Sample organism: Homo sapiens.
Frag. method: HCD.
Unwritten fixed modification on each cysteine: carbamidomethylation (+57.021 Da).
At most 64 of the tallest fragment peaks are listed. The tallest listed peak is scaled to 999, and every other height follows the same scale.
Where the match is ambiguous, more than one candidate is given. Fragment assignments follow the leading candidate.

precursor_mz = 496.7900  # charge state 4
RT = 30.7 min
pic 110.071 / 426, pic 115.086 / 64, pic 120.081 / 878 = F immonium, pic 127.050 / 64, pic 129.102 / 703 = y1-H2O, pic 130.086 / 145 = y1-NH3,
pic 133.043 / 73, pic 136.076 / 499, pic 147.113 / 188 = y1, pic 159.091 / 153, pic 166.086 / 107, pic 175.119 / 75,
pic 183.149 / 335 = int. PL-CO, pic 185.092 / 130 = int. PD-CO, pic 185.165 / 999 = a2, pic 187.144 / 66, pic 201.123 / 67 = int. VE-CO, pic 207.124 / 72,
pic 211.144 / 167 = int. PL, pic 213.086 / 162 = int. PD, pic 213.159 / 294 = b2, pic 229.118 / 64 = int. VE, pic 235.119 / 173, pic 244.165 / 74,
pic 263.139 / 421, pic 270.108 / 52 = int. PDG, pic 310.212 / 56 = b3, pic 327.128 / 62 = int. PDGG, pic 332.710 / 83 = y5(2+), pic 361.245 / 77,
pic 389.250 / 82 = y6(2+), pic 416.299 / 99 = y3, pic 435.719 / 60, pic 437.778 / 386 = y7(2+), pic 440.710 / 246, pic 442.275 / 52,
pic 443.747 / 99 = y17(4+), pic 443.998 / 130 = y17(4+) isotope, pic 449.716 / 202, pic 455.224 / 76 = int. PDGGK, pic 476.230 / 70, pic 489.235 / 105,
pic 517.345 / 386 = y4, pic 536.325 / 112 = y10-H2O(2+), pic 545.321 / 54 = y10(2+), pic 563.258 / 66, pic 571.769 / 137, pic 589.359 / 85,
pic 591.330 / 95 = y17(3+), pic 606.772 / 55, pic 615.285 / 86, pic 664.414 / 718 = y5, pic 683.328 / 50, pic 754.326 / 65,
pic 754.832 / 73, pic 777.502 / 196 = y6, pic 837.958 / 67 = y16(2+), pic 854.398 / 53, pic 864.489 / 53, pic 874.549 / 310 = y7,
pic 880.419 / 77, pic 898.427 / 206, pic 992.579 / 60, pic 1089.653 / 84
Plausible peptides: {"LVPDGGKVEGGTPLFTLRK": "very likely, 90%"}
PTMs: none
Precursor mass error: +7.8 ppm
Matched intensity: 63%
Protein: Dihydrolipoyllysine-residue succinyltransferase component of 2-oxoglutarate dehydrogenase complex, mitochondrial (DLST, P36957)
Position in protein: 127-145
Observed mass: 1983.131 Da
Order not shown by the fragments: L1-V2, D4-E9, G10-T12, L17-R18